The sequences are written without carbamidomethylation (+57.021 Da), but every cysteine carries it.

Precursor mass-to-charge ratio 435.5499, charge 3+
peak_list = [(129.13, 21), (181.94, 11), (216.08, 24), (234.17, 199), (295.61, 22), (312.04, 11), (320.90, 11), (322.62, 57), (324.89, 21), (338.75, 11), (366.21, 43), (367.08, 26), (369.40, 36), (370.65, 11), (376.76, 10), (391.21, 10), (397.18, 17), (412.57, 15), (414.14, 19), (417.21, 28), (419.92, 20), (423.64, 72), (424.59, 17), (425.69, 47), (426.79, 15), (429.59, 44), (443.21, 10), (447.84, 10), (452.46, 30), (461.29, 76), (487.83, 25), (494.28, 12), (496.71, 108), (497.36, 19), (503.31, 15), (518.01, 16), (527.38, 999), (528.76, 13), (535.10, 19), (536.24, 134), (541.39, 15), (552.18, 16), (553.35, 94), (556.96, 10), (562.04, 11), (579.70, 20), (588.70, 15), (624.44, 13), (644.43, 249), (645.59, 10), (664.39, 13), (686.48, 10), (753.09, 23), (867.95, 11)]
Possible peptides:
1. QALAKEEDADSK - high, 99%
Mods: none
Formula: C53H89N15O23
Mass error: +1.8 ppm
Cleavages seen: 4 of 11
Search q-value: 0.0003
Protein's organism: Akkermansia muciniphila
Precursor neutral mass: 1303.628 Da
Order taken from the database: Q1-A2, K5-D10, S11-K12
Annotated peaks: 129.13: y1-H2O, 216.08: y2-H2O, 234.17: y2, 366.21: b4-H2O, 369.40: y10^3, 429.59: precursor-H2O^3, 461.29: y8^2, 487.83: y9-H2O^2, 496.71: y9^2, 527.38: b10-H2O^2, 536.24: b10^2, 553.35: y10^2

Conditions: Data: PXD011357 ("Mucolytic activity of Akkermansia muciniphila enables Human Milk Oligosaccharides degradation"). Organism: Akkermansia muciniphila ATCC BAA-835. Experimental condition: strain: Muc T (ATCC BAA-835); material: cells; genotype: wild type; medium: basal medium with 0.5% purified mucin; time: 15 h. Enzyme: trypsin. Fragmentation: CID; instrument: LTQ Orbitrap. Expect fragment mass errors of up to 0.5 m/z.